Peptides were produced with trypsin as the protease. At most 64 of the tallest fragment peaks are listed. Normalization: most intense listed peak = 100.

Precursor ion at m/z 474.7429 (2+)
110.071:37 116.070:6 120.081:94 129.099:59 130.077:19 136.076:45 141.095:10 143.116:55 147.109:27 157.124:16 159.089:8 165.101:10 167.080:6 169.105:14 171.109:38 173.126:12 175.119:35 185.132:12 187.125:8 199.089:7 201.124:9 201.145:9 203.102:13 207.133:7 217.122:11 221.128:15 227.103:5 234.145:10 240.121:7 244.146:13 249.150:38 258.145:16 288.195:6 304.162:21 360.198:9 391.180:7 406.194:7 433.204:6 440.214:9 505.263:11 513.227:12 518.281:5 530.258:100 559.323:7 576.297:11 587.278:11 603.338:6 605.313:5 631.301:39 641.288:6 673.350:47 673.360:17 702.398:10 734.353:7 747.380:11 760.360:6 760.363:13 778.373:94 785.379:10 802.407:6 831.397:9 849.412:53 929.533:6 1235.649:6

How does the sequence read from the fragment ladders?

The neutral mass calculated from the precursor m/z 474.7429 and charge 2+ is 947.471 Da.

y ladder, read from the C-terminal end, beginning with water plus a proton (19.018):
y1 175.119: +156.101 = R
y2 304.162: +129.043 = E
y3 433.204: +129.042 = E
y4 530.258: +97.054 = P
y5 631.301: +101.043 = T
y6 778.373: +147.072 = F
y7 849.412: +71.039 = A
Subtract the last y ion from the whole peptide (MH+): 99.07 = V

Match: VAFTPEER, calculated mass 947.471 Da.

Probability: 0.99
Fragment matches:
120.081	Imm-F
143.116	a2+
175.119	y1+
227.103	internal-PE
304.162	y2+
433.204	y3+
513.227	y4-NH3+
530.258	y4+
631.301	y5+
760.363	y6-H2O+
778.373	y6+
831.397	y7-H2O+
849.412	y7+